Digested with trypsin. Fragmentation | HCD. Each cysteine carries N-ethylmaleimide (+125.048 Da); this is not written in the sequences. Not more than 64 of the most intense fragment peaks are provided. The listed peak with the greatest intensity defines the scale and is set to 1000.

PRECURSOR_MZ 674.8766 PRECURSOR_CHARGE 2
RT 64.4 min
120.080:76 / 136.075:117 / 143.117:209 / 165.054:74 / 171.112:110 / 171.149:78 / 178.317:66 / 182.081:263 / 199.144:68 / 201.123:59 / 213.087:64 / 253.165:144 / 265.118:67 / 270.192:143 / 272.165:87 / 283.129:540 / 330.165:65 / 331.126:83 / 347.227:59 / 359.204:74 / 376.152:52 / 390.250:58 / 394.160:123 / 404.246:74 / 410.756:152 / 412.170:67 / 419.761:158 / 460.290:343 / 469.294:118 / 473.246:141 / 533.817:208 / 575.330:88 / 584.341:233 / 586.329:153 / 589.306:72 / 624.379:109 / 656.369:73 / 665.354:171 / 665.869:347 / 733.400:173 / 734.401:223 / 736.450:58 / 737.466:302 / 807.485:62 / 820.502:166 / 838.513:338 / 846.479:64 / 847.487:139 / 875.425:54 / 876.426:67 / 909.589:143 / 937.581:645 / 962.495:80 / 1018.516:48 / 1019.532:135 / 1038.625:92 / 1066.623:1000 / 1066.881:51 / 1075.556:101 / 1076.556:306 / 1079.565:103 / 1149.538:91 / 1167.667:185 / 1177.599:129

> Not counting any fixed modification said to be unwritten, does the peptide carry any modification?
Negative.

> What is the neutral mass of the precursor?
The m/z less the proton mass (1.00728), all multiplied by 2, is 1347.739 Da.

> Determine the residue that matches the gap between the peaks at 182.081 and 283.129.
The spacing of 101.048 matches threonine (T), whose residue mass is 101.048.

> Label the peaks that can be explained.
136.08 is Y immonium, 182.08 is y1, 201.12 is int SI, 253.17 is b2-NH3, 265.12 is y2-H2O, 270.19 is b2, 283.13 is y2, 330.17 is int TVE, 394.16 is y3-H2O, 410.76 is b8-H2O(2+), 412.17 is y3, 419.76 is b8(2+), 460.29 is b9-H2O(2+), 469.29 is b9(2+), 533.82 is b10(2+), 575.33 is b11-H2O(2+), 584.34 is b11(2+), 624.38 is b6, 665.87 is p-H2O(2+), 737.47 is b7, 820.50 is b8-H2O, 838.51 is b8, 909.59 is a9, 937.58 is b9, 1038.63 is a10, 1066.62 is b10, 1079.57 is y10, 1167.67 is b11

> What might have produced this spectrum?
LRPGSILTVETY, probability 0.99

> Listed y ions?
y1, y2, y3 and y10.

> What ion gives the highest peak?
The peak at m/z 1066.623 is assigned to b10, which represents the first 10 residues (LRPGSILTVE), charge 1+.

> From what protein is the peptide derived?
Putative 50s ribosomal protein l19 (FGENESH: predicted gene_6.330, A0A0K3CG46, Rhodotorula toruloides), residues 102 to 113.

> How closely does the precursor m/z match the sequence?
Taking 674.8772 as the calculated m/z, the error equals -0.9 ppm.